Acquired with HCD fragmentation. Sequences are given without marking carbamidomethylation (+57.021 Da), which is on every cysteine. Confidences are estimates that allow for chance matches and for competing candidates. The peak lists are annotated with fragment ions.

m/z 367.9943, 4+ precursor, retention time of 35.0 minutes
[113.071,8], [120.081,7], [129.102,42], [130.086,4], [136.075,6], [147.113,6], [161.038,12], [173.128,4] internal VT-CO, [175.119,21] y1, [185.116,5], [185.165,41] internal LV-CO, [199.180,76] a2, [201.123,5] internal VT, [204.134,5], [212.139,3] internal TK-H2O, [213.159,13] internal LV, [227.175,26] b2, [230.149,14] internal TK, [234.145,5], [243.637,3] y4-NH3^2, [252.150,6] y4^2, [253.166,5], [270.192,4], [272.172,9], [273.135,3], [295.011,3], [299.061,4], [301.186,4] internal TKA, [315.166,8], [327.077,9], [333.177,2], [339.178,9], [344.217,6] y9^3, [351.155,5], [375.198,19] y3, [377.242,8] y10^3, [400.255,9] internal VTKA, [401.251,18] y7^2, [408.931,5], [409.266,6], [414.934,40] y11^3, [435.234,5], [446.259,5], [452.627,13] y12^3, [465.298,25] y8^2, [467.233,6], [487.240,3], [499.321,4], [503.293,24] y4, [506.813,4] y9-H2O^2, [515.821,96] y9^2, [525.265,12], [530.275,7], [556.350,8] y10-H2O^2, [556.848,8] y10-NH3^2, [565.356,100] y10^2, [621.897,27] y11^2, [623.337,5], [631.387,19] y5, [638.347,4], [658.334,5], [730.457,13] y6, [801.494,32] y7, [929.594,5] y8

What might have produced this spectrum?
{"LLLVTKAVKKAER": "99%"}

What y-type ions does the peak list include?
y1, y3, y4, y5, y6, y7, y8, y9, y10, y11 and y12.